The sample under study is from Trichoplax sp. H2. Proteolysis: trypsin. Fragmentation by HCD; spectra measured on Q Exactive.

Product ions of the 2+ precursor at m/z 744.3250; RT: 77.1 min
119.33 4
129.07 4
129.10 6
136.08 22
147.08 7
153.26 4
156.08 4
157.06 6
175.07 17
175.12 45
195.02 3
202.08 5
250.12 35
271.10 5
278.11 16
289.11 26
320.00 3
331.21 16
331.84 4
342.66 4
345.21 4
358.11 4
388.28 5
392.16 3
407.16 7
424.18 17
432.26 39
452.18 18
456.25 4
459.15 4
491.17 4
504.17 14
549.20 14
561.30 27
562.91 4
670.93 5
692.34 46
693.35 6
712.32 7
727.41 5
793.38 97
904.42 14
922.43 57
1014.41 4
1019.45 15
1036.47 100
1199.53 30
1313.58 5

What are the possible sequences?
SSNYNETMETGVR
Conf.: confident
Other candidates: none close

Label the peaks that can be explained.
* 175.12 = y1
* 331.21 = y3
* 432.26 = y4
* 561.30 = y5
* 692.34 = y6
* 793.38 = y7
* 922.43 = y8
* 1036.47 = y9
* 1199.53 = y10
* 1313.58 = y11
* 175.07 = b2
* 289.11 = b3
* 452.18 = b4
* 904.42 = y8-H2O
* 1019.45 = y9-NH3
* 157.06 = b2-H2O
* 271.10 = b3-H2O
* 549.20 = b5-NH3
* 147.08 = a2
* 424.18 = a4
* 202.08 = internal SN
* 250.12 = internal NY-CO
* 278.11 = internal NY
* 392.16 = internal NYN
* 407.16 = internal YNE
* 136.08 = Y immonium

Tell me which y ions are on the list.
y1, y3, y4, y5, y6, y7, y8, y9, y10 and y11.

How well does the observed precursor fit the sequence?
By calculation the m/z is 744.3252, which means an error of -0.3 ppm.

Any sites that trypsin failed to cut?
No, none.